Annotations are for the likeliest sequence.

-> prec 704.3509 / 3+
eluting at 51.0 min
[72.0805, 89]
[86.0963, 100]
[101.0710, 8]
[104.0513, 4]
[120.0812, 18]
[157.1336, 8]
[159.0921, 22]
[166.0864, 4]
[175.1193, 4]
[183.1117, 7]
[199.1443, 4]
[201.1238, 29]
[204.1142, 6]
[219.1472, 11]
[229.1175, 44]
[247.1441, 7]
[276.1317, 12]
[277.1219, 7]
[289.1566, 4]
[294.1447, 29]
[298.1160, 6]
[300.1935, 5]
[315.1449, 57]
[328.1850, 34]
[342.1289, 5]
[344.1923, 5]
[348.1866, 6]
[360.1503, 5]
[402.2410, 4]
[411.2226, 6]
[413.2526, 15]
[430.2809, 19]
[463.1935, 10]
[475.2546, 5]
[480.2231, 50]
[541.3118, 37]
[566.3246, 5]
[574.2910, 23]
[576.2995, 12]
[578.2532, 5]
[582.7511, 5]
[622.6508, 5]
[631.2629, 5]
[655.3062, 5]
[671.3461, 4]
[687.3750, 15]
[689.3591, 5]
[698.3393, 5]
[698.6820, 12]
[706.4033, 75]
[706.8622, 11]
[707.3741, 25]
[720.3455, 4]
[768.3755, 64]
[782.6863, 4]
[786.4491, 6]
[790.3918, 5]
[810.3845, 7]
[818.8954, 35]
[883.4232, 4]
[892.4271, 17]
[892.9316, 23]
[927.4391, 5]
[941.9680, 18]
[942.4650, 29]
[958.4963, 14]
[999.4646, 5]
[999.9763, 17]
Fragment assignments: [(72.0805, "imm V"), (86.0963, "imm L/I"), (120.0812, "imm F"), (175.1193, "y1"), (201.1238, "a2"), (219.1472, "int. VF-CO"), (229.1175, "b2"), (247.1441, "int. VF"), (289.1566, "y2"), (300.1935, "a3"), (328.1850, "b3"), (342.1289, "int. PED"), (344.1923, "y6^2"), (402.2410, "y3"), (475.2546, "b4"), (574.2910, "y5"), (576.2995, "b5"), (578.2532, "int. PEDHV"), (687.3750, "y6"), (698.3393, "precursor-H2O^3"), (698.6820, "precursor-NH3^3"), (768.3755, "y14^2"), (786.4491, "y7"), (810.3845, "y15-NH3^2"), (818.8954, "y15^2"), (883.4232, "y16-H2O^2"), (892.4271, "y16^2"), (892.9316, "y16^2 13C"), (941.9680, "y17^2"), (942.4650, "y17^2 13C"), (958.4963, "y9"), (999.4646, "y18^2")]
Assignment: IDVFTPEDHVGDVIGDLNR, very strong
Modified residues: none
Elemental formula: C92H143N25O32
Calculated mass: 2110.0331 Da
Precursor mass error: -1.1 ppm
Share of listed intensity explained: 57%
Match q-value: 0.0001
Source protein: Elongation factor G (fusA, G4T3R0)
Location: 604-622
Organism: Methylotuvimicrobium alcaliphilum
Neutral mass: 2110.031 Da
Stretches of unproven order: P6-V10, G11-D12, G15-D16

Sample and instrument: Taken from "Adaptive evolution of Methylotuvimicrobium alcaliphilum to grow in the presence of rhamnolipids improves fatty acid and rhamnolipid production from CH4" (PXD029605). The sample was prepared from Methylotuvimicrobium alcaliphilum 20Z. Batch cultures in 10 ml Pi medium (3% NaCl) under methane:air at 30°C; cells harvested at 24 and 48 h, stored at −80°C; whole-proteome digestion and LC-MS/MS per published protocol; label-free NSAF quantification. Experimental condition: material: cells; medium: Pi medium with methane. Proteins were proteolysed with trypsin. Run on 6550 iFunnel Q-TOF LC/MS.